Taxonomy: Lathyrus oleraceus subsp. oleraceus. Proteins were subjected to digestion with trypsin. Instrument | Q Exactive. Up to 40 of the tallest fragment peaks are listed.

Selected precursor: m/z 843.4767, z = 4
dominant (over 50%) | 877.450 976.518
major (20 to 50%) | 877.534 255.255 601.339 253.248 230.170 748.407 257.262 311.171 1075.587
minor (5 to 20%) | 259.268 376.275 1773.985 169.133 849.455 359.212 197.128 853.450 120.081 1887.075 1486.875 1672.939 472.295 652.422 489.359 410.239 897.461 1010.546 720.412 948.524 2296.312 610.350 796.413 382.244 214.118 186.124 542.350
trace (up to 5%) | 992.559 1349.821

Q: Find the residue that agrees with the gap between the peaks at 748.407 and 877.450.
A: The gap comes to 129.043. The residue that fits is glutamate (E), residue mass 129.043.

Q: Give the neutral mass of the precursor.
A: Multiplying (m/z − 1.00728) by 4 gives a neutral mass of 3369.878 Da.

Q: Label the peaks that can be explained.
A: {"b5+": 877.450, "b6+": 976.518, "y5+": 877.534, "b3+": 601.339, "whole tag": 230.170, "b4+": 748.407, "internal PVN": 311.171, "b7+": 1075.587, "y1+": 376.275, "y11+": 1773.985, "internal VP-CO": 169.133, "a5+": 849.455, "b1+": 359.212, "internal VP": 197.128, "imm(F)": 120.081, "y12+": 1887.075, "y8+": 1486.875, "y10+": 1672.939, "b2+": 472.295, "y3+": 652.422, "y2+": 489.359, "internal VPVN": 410.239, "a4+": 720.412, "a6+": 948.524, "y16+": 2296.312, "internal HK(+229.16)D": 610.350, "internal VN": 214.118, "internal VN-CO": 186.124, "y6+": 992.559, "y7+": 1349.821}

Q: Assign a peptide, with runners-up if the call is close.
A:
  (+229.16)-EIEFEVVPVNVLTGEHK(+229.16)DPQYLK(+229.16)	99%

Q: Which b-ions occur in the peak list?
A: b1, b2, b3, b4, b5, b6 and b7.

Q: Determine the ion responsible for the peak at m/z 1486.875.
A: Peak m/z 1486.875 -> y8+: the last 8 residues (HKDPQYLK), charge 1+.

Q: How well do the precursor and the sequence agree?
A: The theoretical m/z is 843.4771, which gives an error of -0.5 ppm.